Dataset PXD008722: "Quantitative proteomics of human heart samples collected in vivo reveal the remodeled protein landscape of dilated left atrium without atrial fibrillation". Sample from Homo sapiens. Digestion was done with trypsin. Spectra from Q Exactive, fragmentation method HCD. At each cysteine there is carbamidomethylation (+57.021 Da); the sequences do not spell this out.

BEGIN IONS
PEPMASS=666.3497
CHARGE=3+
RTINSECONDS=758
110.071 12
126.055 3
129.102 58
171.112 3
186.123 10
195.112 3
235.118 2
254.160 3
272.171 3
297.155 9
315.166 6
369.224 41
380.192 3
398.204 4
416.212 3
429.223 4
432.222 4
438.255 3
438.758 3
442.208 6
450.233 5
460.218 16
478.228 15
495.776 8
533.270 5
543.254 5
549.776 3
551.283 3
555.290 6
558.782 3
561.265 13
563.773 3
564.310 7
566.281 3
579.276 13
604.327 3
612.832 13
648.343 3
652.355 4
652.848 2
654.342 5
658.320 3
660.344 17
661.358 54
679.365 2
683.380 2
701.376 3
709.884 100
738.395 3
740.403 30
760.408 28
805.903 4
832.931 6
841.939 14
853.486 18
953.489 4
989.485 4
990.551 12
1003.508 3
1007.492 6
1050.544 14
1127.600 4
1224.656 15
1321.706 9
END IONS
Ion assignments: 272.171 -> y2+ +RP, 369.224 -> y3+ +P, 555.290 -> y5+ +GE, 683.380 -> y6+ +K, 740.403 -> y7+ +G, 853.486 -> y8+ +I, 990.551 -> y9+ +H, 495.776 -> y9++, 1127.600 -> y10+ +H, 564.310 -> y10++, 1224.656 -> y11+ +P, 612.832 -> y11++, 1321.706 -> y12+ +P, 661.358 -> y12++, 709.884 -> y13++ +P, 760.408 -> y14++ +T, 841.939 -> y15++ +Y, 604.327 -> y16+++ +K, 315.166 -> b3+ +EGK, 478.228 -> b4+ +Y, 579.276 -> b5+ +T, 1007.492 -> b9+, 254.160 -> y2-H2O+, 652.355 -> y12-H2O++, 652.848 -> y12-NH3++, 701.376 -> y13-NH3++, 832.931 -> y15-H2O++, 297.155 -> b3-H2O+, 460.218 -> b4-H2O+, 561.265 -> b5-H2O+, 658.320 -> b6-H2O+, 989.485 -> b9-H2O+, 563.773 -> b10-H2O++, 805.903 -> b15-H2O++, 450.233 -> a4+, 551.283 -> a5+, 660.344 -> prec-H2O+++, 171.112 -> int IG, 186.123 -> int GK, 195.112 -> int PP, 235.118 -> int PH, 429.223 -> int PPPH, 566.281 -> int PPPHH, 679.365 -> int PPPHHI, 110.071 -> immonium H
Best candidate: EGKYTPPPHHIGKGEPRP
Conf.: 99%
Elemental formula: C90H137N27O25; Monoisotopic mass: 1996.0279 Da; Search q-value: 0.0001; Protein: NADH dehydrogenase [ubiquinone] iron-sulfur protein 5 (NDUFS5, O43920); Protein positions: 89-106; Species: Homo sapiens